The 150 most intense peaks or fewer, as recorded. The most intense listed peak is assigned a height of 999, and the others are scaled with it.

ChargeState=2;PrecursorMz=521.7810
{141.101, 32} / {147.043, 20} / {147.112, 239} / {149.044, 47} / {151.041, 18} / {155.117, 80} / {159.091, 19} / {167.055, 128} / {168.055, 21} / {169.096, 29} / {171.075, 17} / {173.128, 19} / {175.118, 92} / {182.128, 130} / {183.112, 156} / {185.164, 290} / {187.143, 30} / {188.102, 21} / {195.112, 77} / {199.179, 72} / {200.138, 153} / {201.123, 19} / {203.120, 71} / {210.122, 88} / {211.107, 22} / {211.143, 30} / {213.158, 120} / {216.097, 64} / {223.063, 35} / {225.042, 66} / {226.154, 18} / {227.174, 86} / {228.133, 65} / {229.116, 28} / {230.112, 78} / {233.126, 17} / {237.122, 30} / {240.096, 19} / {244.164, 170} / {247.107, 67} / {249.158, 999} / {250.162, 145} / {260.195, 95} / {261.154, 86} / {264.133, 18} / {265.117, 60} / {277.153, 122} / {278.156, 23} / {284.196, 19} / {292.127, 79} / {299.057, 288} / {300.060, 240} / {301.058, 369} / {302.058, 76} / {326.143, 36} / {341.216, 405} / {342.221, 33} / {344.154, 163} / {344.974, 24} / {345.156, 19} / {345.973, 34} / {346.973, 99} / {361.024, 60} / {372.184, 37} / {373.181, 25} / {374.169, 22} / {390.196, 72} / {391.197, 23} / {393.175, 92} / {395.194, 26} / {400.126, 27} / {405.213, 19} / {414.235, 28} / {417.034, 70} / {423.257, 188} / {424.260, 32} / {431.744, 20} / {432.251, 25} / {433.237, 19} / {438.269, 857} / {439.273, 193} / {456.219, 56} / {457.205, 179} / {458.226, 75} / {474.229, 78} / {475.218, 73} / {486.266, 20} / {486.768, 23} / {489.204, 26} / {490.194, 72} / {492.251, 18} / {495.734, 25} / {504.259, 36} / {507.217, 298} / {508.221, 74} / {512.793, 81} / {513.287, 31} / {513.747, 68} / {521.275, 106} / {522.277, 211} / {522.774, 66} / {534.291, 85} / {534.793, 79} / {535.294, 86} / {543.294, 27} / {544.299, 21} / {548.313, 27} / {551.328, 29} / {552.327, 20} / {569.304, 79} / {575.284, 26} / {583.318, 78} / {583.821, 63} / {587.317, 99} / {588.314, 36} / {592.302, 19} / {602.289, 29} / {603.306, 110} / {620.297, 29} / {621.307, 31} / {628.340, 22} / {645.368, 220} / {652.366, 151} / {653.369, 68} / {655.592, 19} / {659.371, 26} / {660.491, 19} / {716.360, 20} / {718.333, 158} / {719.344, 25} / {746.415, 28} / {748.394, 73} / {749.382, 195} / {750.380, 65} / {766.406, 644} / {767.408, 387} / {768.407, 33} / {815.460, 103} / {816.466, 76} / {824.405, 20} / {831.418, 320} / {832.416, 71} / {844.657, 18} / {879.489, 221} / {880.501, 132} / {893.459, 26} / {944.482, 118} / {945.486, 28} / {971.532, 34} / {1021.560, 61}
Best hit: YLNTQYIK
Match confidence: almost certain, 99%
Modifications: none
Monoisotopic mass: 1041.5495 Da
Precursor mass error: -2.0 ppm
Share of listed intensity explained: 35%
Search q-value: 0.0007
Observed mass: 1041.547 Da
Stretches of unproven order: T4-Q5
Peak labels:
147.112  y1 +K
260.195  y2 +I
423.257  y3 +Y
652.366  y5 +TQ
766.406  y6 +N
879.489  y7 +L
277.153  b2 +YL
620.297  b5 +NTQ
534.291  y4-NH3
748.394  y6-H2O
749.382  y6-NH3
373.181  b3-H2O
374.169  b3-NH3
474.229  b4-H2O
475.218  b4-NH3
602.289  b5-H2O
249.158  a2
592.302  a5
326.143  int. NTQ-H2O
344.154  int. NTQ
393.175  int. TQY
405.213  int. QYI
507.217  int. NTQY
250.162  a2 iso1
278.156  b2 iso1
345.156  int. NTQ iso1
424.260  y3 iso1
508.221  int. NTQY iso1
653.369  y5 iso1
750.380  y6-NH3 iso1
767.408  y6 iso1
768.407  y6 iso2
880.501  y7 iso1

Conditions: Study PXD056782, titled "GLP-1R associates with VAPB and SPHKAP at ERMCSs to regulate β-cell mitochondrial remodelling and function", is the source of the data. Sample from Rattus norvegicus. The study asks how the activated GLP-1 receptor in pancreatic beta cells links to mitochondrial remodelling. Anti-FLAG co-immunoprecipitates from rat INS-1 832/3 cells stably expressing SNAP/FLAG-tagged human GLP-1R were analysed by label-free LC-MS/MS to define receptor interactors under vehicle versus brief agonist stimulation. The sample was digested using trypsin. Setup: Q Exactive, HCD.